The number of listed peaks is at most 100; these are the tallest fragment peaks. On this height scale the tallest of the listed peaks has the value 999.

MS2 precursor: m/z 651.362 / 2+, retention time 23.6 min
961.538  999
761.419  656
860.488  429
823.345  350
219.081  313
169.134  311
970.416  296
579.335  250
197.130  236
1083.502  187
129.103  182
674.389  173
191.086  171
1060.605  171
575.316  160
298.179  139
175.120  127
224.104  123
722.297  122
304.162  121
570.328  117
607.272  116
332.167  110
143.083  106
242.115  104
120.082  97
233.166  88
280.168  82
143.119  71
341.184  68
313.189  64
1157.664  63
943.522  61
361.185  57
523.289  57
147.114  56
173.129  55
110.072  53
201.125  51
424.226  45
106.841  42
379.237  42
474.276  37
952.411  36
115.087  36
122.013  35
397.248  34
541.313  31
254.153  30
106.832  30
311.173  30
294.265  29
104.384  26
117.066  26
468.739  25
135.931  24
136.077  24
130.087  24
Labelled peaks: y1 175.120, y2 304.162, y3 361.185, y4 474.276, y5 575.316, y6 674.389, y7 761.419, y8 860.488, y9 961.538, y10 1060.605, y11 1157.664, y11(2+) 579.335, b3 242.115, b4 341.184, y9-H2O 943.522, y11-H2O(2+) 570.328, b3-H2O 224.104, b5-H2O 424.226, b6-H2O 523.289, a2 117.066, a4 313.189, internal PV-CO 169.134, internal VT-CO 173.129, internal PV 197.130, internal VT 201.125, internal PVT-H2O 280.168, internal PVT 298.179, internal PVTV 397.248
Potential peptides:
  GSPVTVSVTLGER - 99%
Modified residues: none
Chemical formula: C55H96N16O20
Monoisotopic mass: 1300.6987 Da
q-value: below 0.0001
From protein: Probable periplasmic serine endoprotease DegP-like (C3Y92_07075, A0A4P6HKI1)
Location: 352-364
Order not shown by the fragments: G1-S2

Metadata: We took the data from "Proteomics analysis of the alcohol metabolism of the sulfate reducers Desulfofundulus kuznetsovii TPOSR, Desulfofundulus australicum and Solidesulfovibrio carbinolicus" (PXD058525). Recorded for this sample: material: cells; genotype: wild type; treatment: electron donor: ethanol; dose: 20 mM; medium: sulfate basal medium with cobalt and vitamin B12; time: mid-exponential phase. Protein digestion was performed with trypsin. These are HCD spectra acquired on Orbitrap Exploris 480.